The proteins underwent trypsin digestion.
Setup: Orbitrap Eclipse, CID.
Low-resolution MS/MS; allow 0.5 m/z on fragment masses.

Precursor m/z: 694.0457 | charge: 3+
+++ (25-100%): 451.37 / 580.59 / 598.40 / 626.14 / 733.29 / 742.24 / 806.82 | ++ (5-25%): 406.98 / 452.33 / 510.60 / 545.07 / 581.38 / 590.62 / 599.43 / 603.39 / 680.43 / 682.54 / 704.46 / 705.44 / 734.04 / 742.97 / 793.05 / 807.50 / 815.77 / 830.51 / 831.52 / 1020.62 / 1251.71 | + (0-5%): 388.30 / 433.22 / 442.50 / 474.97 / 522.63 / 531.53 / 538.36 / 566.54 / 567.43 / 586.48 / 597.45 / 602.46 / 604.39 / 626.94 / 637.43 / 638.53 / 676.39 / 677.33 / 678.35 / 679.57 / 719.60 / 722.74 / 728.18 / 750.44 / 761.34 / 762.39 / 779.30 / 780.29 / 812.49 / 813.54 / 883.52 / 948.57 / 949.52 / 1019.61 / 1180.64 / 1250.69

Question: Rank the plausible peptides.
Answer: (+304.21)-QGLTPFAC(+57.02)AMTFK(+304.21) - 0.99

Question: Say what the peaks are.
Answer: b1+ 433.22; y1+ 451.37; y1+ iso1 452.33; b7++ 510.60; b8++ 590.62; y2+ 598.40; y2+ iso1 599.43; b3+ 603.39; b3+ iso1 604.39; b9++ 626.14; b10-H2O++ 682.54; b4+ 704.46; b4+ iso1 705.44; b11++ 742.24; y4-H2O+ 812.49; y4+ 830.51; y4+ iso1 831.52; y5-H2O+ 883.52; b6+ 948.57; b7+ 1019.61; b9+ 1250.69

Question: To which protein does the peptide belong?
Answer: Rabankyrin-5 (ANKFY1, Q9P2R3), residues 836 to 848.

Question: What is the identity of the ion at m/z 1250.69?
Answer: m/z 1250.69 is identified as b9+, representing the first 9 residues (QGLTPFACA), charge 1+.

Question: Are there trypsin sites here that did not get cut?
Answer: Zero missed sites.

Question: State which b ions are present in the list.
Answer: b1, b3, b4, b6, b7, b8, b9 and b11.